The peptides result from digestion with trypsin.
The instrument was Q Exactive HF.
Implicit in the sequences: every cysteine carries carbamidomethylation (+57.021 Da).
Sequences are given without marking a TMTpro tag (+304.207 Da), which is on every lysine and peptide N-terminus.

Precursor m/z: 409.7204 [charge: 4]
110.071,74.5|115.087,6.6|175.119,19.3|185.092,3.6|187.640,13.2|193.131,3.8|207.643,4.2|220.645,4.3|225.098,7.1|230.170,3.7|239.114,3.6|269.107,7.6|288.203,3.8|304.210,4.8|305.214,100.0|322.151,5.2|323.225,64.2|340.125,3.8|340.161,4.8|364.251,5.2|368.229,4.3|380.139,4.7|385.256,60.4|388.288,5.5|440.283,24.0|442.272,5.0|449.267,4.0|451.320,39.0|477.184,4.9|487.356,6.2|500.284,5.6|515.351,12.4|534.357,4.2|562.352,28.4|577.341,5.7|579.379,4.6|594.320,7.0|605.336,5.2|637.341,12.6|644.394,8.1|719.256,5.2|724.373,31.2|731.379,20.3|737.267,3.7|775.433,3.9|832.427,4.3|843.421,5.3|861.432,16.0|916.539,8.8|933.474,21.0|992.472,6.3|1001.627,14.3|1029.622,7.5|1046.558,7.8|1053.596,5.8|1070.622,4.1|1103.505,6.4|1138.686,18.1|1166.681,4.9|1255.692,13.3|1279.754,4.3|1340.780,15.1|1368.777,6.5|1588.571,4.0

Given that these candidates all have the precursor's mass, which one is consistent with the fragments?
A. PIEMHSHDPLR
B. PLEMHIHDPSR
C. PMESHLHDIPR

Option A.

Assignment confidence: 99%
Ions assigned:
ion	m/z
cleaved tag	305.214
immonium H	110.071
y3	385.256
y6	724.373
b10^2+	731.379
y1	175.119
y7	861.432
y5	637.341
b2	515.351
b3	644.394
y9-18	1103.505
y8	992.472
a2	487.356
y4	500.284
y7-18	843.421
internal-HSHD	477.184
y3-17	368.229
b4	775.433
y3^2+	193.131
internal-SHD	340.125
y2	288.203